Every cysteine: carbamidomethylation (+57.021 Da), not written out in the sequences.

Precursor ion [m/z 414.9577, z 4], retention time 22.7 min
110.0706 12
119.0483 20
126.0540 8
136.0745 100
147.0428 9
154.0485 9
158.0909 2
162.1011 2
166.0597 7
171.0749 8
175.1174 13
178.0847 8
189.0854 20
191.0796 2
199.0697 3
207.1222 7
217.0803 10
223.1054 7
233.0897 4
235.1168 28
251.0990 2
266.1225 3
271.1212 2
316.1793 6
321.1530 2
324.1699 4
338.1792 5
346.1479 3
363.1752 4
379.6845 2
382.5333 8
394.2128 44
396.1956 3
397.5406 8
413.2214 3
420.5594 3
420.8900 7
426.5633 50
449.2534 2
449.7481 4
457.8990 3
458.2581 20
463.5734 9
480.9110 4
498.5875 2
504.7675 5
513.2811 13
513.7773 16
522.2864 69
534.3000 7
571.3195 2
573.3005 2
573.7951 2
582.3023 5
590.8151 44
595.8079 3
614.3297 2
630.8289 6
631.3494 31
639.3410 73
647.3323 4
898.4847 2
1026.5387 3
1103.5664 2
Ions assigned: immonium H at 110.0706, immonium Y at 136.0745, y1-NH3+ at 158.0909, y1+ at 175.1174, internal-SE-CO at 189.0854, internal-SE-H2O at 199.0697, internal-PH-CO at 207.1222, internal-SE at 217.0803, a2+ at 223.1054, b2-H2O+ at 233.0897, internal-PH at 235.1168, b2+ at 251.0990, internal-HQ at 266.1225, y5++ at 316.1793, y2-NH3+ at 321.1530, y2+ at 338.1792, internal-PHQ at 363.1752, y9+++ at 394.2128, internal-QQR at 413.2214, y10+++ at 426.5633, y7-NH3++ at 449.7481, y7++ at 458.2581, y12+++ at 498.5875, y8-NH3++ at 513.7773, y8++ at 522.2864, y4+ at 534.3000, y9-NH3++ at 582.3023, y9++ at 590.8151, y5-NH3+ at 614.3297, y10-NH3++ at 630.8289, y5+ at 631.3494, y10++ at 639.3410, internal-PHQQR at 647.3323, y7-NH3+ at 898.4847, y8-NH3+ at 1026.5387
Top candidate: YSEPHQQRPPVYR (prob. 99%)
Formula: C74H109N23O21
Theoretical neutral mass: 1655.8168 Da
Error: -9.1 ppm
Protein: Testis-expressed protein 13A (TEX13A, Q9BXU3)
Protein's organism: Homo sapiens
Order taken from the database: Q7-R8, P10-V11

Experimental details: Material from Homo sapiens was analysed. Digestion enzyme: trypsin. The spectra were recorded with HCD fragmentation.